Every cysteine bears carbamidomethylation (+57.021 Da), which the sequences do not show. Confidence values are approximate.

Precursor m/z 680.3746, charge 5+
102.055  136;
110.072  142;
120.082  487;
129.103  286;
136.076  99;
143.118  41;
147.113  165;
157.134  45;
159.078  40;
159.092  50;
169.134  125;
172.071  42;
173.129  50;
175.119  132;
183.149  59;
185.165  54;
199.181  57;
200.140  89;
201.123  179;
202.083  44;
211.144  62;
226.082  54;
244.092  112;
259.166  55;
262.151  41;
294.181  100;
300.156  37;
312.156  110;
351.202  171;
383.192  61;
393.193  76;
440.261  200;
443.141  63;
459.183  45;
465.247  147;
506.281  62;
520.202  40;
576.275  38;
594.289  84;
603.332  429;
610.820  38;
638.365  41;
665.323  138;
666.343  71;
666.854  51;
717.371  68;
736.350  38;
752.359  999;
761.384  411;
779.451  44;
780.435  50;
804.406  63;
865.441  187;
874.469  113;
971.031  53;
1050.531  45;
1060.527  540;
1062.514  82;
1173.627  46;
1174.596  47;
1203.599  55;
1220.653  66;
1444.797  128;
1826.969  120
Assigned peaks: [(603.332, "y5+"), (440.261, "b4+"), (110.072, "imm H"), (102.055, "imm E"), (175.119, "y1+"), (1444.797, "b13+"), (1826.969, "b17+"), (312.156, "internal-PVD"), (1062.514, "y10+"), (393.193, "y3+"), (717.371, "y6+"), (804.406, "y7+"), (506.281, "y4+"), (383.192, "internal-PVDA"), (1203.599, "b11+"), (779.451, "b7+"), (262.151, "y2+"), (300.156, "internal-IEG")]
Ranked matches:
1. RSPVPIEGTEHKIPVDAIIVALGNSSNPLMSR (good)
Modified residues: none | Precursor error: +5.2 ppm | Bond coverage: 13 of 31 | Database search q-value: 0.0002 | Source protein: NADPH-dependent glutamate synthase (sudA, A0A0B7GTF1) | Protein positions: 409-440 | Precursor neutral mass: 3396.837 Da
Likely co-fragmented peptide: KLFENEIADLISAENGFK, charge 3, m/z 680.02; its peaks: y1+ 147.113, y2+ 294.181, y3+ 351.202, y4+ 465.247, y5+ 594.289, y6+ 665.323, y7+ 752.359, b6+ 761.384, y8+ 865.441, b7+ 874.469

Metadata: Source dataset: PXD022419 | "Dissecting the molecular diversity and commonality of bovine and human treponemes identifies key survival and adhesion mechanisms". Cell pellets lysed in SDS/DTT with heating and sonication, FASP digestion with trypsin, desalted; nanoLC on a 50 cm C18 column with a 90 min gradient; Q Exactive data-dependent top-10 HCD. Enzyme used for proteolysis: trypsin. Acquired on Q Exactive.